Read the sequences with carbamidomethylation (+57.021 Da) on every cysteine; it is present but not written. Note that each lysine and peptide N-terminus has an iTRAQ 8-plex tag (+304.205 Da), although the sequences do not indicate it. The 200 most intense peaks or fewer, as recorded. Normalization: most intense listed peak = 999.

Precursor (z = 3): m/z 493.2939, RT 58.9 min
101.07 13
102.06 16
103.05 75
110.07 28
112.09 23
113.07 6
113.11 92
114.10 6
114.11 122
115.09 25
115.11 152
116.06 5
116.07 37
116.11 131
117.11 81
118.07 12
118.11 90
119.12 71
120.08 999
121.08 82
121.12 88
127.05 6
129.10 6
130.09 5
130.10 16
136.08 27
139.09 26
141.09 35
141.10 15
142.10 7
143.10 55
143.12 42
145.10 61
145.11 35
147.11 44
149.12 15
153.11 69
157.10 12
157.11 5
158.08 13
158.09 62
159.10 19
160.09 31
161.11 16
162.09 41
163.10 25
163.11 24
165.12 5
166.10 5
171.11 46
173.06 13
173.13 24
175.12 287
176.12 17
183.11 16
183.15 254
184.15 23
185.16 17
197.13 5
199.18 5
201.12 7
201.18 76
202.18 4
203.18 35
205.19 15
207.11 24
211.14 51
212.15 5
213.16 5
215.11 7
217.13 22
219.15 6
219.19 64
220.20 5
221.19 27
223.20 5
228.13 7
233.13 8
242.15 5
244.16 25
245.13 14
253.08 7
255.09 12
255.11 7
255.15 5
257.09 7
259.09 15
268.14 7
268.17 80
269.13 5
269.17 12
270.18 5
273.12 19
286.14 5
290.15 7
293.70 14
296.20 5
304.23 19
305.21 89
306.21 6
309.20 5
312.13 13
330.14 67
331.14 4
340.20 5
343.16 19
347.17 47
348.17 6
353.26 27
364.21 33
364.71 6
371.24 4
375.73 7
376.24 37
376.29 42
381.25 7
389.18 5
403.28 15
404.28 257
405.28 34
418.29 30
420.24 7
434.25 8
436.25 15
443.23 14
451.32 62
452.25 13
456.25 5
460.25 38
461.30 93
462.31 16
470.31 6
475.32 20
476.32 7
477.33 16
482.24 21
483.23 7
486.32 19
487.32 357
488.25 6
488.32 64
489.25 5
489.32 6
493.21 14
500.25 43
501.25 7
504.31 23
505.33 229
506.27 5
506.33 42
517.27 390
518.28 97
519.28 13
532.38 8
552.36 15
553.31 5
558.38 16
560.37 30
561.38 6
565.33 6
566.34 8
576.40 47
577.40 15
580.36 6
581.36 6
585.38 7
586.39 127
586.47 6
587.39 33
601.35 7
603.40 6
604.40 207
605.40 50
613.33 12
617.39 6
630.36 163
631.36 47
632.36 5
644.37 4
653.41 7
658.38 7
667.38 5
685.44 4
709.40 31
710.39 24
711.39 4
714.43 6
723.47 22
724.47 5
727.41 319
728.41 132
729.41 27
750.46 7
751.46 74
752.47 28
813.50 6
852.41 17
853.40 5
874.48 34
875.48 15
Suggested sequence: VTVFPIGIGDR [very high]
Calculated monoisotopic mass: 1476.8607 Da
Explained intensity: 63%
From protein: von Willebrand factor (VWF, P04275)
Position in protein: 1820-1830
Protein's organism: Homo sapiens
Measured neutral mass: 1476.860 Da
Residues the ladder does not order: none
Peaks accounted for:
  175.12 y1 +R
  290.15 y2 +D
  347.17 y3 +G
  460.25 y4 +I
  517.27 y5 +G
  630.36 y6 +I
  727.41 y7 +P
  364.21 y7 2+
  874.48 y8 +F
  404.28 b1 +V
  505.33 b2 +T
  604.40 b3 +V
  751.46 b4 +F
  157.11 y1-H2O
  158.09 y1-NH3
  273.12 y2-NH3
  330.14 y3-NH3
  443.23 y4-NH3
  500.25 y5-NH3
  613.33 y6-NH3
  709.40 y7-H2O
  710.39 y7-NH3
  487.32 b2-H2O
  586.39 b3-H2O
  376.29 a1
  477.33 a2
  576.40 a3
  723.47 a4
  143.12 internal IG-CO
  171.11 internal IG
  173.06 internal GD
  173.13 internal TV-CO
  183.11 internal TV-H2O
  183.15 internal PI-CO
  201.12 internal TV
  211.14 internal PI
  217.13 internal FP-CO
  228.13 internal GIG
  245.13 internal FP
  268.17 internal PIG
  286.14 internal IGD
  343.16 internal GIGD
  381.25 internal PIGI
  112.09 imm. R-NH3
  305.21 cleaved tag
  113.11 reporter
  114.10 reporter
  114.11 reporter
  115.11 reporter
  116.11 reporter
  117.11 reporter
  118.11 reporter
  119.12 reporter
  121.12 reporter
  176.12 y1 iso1
  184.15 internal PI-CO iso1
  212.15 internal PI iso1
  269.17 internal PIG iso1
  306.21 cleaved tag iso1
  331.14 y3-NH3 iso1
  348.17 y3 iso1
  364.71 y7 2+ iso1
  405.28 b1 iso1
  488.32 b2-H2O iso1
  489.32 b2-H2O iso2
  501.25 y5-NH3 iso1
  506.33 b2 iso1
  518.28 y5 iso1
  519.28 y5 iso2
  577.40 a3 iso1
  587.39 b3-H2O iso1
  605.40 b3 iso1
  631.36 y6 iso1
  632.36 y6 iso2
  711.39 y7-NH3 iso1
  724.47 a4 iso1
  728.41 y7 iso1
  729.41 y7 iso2
  752.47 b4 iso1
  875.48 y8 iso1

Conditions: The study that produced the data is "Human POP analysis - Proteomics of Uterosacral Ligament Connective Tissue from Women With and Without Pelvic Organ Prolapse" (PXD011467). Derived from Homo sapiens. For digestion, trypsin was used. Spectrometer: Q Exactive.